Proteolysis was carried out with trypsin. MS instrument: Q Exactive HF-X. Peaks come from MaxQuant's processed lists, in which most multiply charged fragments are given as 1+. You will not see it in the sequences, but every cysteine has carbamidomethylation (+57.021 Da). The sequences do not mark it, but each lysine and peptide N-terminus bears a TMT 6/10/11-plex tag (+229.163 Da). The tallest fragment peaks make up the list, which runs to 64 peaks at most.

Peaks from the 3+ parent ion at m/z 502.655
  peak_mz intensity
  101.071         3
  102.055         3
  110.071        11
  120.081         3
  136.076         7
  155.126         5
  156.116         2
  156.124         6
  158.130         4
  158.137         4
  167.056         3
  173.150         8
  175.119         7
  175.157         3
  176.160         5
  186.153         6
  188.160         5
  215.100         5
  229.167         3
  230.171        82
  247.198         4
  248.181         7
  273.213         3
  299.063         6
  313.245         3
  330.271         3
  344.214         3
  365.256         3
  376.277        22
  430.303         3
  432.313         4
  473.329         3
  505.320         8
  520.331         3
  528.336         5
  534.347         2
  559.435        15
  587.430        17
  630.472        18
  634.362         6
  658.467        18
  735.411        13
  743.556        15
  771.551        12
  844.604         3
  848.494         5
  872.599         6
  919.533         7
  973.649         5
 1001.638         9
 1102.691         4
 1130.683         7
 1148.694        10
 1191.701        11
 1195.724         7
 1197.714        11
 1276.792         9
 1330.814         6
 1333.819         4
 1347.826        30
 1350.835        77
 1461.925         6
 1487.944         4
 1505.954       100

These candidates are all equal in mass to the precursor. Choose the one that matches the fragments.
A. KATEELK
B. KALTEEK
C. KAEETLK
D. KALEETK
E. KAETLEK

Answer: B, KALTEEK. Compare the matched b and y ions: 6 for A, 12 for B, 6 for C, 8 for D and 8 for E.

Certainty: 0.99
Fragment assignments: {"precursor": 1505.95, "whole tag": 230.17, "y1": 376.28, "a2": 630.47, "b2": 658.47, "b1": 587.43, "a3": 743.56, "a1": 559.44, "y4": 735.41, "b3": 771.55, "b5": 1001.64, "y2": 505.32, "y6": 919.53, "b6": 1130.68, "y3": 634.36, "b4": 872.60, "a5": 973.65, "y5": 848.49, "a6": 1102.69, "immonium E": 102.06, "a4": 844.60}